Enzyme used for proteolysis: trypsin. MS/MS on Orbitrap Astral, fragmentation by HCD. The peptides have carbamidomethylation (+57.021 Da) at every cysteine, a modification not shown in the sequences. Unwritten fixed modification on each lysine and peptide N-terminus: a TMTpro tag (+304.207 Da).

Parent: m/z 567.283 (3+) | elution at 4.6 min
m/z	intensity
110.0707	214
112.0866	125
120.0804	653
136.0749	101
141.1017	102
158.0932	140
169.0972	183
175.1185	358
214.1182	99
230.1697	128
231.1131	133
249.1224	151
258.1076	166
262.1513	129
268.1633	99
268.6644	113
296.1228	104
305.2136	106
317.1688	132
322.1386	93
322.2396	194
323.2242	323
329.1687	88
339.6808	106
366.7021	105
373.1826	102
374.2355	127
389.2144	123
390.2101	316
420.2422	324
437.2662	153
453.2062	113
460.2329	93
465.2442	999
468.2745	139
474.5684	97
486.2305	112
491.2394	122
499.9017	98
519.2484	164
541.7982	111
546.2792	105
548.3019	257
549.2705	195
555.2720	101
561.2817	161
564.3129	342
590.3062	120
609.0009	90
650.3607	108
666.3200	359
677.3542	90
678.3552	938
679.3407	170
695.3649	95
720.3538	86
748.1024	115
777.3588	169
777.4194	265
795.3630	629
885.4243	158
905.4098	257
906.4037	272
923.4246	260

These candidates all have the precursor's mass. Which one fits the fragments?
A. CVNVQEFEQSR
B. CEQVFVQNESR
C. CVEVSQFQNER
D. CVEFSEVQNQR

Candidate A.

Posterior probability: 99%
Peak assignments: 112.09: immonium R-NH3, 120.08: immonium F, 158.09: y1-NH3, 175.12: y1, 214.12: int(VN), 258.11: int(QE), 262.15: y2, 305.21: intact tag, 373.18: y3-NH3, 390.21: y3, 453.21: y7-H2O^2, 465.24: b1, 519.25: y4, 561.28: prec-H2O^3, 564.31: b2, 650.36: a3, 666.32: y5, 678.36: b3, 777.36: y6-H2O, 777.42: b4, 795.36: y6, 905.41: y7-H2O, 906.40: y7-NH3, 923.42: y7